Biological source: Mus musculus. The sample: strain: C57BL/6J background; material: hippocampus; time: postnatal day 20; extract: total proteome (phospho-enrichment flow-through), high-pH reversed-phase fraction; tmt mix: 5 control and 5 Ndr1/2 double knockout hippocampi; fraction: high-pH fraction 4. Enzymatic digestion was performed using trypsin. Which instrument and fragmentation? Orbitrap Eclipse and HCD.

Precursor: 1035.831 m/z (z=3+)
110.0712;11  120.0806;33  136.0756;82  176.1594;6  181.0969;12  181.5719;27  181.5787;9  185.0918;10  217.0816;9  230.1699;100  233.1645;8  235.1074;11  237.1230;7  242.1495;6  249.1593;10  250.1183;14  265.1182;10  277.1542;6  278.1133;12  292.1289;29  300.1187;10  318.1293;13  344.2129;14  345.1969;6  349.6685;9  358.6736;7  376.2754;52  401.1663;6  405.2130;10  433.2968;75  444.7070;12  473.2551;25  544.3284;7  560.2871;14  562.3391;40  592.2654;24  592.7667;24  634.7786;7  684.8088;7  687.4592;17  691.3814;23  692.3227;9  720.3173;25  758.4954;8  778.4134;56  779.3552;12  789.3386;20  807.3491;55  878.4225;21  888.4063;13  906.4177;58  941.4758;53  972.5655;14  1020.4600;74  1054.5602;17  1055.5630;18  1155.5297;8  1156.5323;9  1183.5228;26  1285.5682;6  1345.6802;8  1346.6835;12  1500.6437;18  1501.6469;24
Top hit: [TMT6plex]-NESC[Carbamidomethyl]SVNYTTDFIYQLYSEEGK[TMT6plex], very high
Modifications: a TMT 6/10/11-plex tag on the N-terminus, carbamidomethylation on C4 and a TMT 6/10/11-plex tag on K22
Calculated monoisotopic mass: 3104.4690 Da
Matched intensity: 82%
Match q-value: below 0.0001
Peak annotations: 376.28 y1 | 433.30 y2 | 562.34 y3 | 691.38 y4 | 778.41 y5 | 941.48 y6 | 1054.56 y7 | 1345.68 y9 | 344.21 b1 | 473.26 b2 | 560.29 b3 | 720.32 b4 | 807.35 b5 | 906.42 b6 | 1020.46 b7 | 1183.52 b8 | 1500.64 b11 | 544.33 y3-H2O | 789.34 b5-H2O | 888.41 b6-H2O | 692.32 a4 | 779.36 a5 | 878.42 a6 | 1155.53 a8 | 217.08 int(ES) | 237.12 int(YT-CO) | 242.15 int(QL) | 249.16 int(IY-CO) | 250.12 int(NY-CO) | 265.12 int(YT) | 277.15 int(IY) | 278.11 int(NY) | 292.13 int(YQ) | 300.12 int(TTD-H2O) | 318.13 int(TTD) | 405.21 int(IYQ) | 120.08 immonium F | 136.08 immonium Y | 230.17 whole tag | 1055.56 y7 M+1 | 1156.53 a8 M+1 | 1346.68 y9 M+1 | 1501.65 b11 M+1